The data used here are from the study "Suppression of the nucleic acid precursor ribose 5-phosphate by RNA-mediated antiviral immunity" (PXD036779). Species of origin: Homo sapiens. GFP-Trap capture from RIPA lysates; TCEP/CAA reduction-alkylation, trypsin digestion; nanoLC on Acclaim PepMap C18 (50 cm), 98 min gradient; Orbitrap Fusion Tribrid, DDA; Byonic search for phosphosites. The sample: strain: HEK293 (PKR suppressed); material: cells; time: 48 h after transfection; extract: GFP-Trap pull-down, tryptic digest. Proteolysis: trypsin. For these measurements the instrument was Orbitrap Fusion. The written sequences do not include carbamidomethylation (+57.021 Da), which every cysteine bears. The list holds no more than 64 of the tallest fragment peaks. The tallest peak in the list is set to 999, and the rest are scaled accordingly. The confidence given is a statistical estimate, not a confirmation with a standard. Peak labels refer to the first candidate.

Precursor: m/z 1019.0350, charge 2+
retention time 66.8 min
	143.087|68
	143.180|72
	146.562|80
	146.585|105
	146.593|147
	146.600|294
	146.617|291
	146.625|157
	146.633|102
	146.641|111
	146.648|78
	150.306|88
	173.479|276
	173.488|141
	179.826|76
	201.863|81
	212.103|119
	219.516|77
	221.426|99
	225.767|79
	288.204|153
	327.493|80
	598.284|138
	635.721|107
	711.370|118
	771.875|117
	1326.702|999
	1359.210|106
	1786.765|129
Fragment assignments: {"y12": 1326.70, "y2": 288.20, "b6": 598.28, "b7": 711.37}
Best hit: ITGDPNIPAGQQTVEIDLR - 60%
Precursor neutral mass: 2036.055 Da